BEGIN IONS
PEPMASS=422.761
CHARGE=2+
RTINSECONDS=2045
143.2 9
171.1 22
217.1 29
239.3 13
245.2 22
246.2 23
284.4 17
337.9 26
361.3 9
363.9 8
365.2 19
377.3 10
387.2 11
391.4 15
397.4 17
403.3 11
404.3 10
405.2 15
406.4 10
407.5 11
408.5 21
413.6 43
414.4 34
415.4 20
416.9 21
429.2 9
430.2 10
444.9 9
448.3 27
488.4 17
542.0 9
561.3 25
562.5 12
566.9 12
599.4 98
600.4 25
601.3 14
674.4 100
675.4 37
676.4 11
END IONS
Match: VALLSDVK
Estimated probability: 99%
Calculated monoisotopic mass: 843.5066 Da
Bonds covered: 5 of 7
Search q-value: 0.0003
Source protein: Nucleoporin NUP42 (NUP42, O15504)
Taxon: Homo sapiens
Residues whose order the peaks leave open: V1-A2, V7-K8
Ion assignments: 143.2 = a2, 171.1 = b2, 246.2 = y2, 337.9 = y6^2+, 361.3 = y3, 397.4 = b4, 413.6 = precursor-H2O^2+, 448.3 = y4, 561.3 = y5, 562.5 = y5 isotope, 599.4 = b6, 600.4 = b6 isotope, 674.4 = y6, 675.4 = y6 isotope

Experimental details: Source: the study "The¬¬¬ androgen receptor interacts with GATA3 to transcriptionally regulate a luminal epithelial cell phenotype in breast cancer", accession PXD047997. The analysed material came from Homo sapiens. Experimental condition: material: breast cancer cell line chromatin; extract: chromatin immunoprecipitation (RIME). The peptides result from digestion with trypsin. Run on LTQ Orbitrap Velos, fragmented with CID. Expect fragment mass errors of up to 0.5 m/z.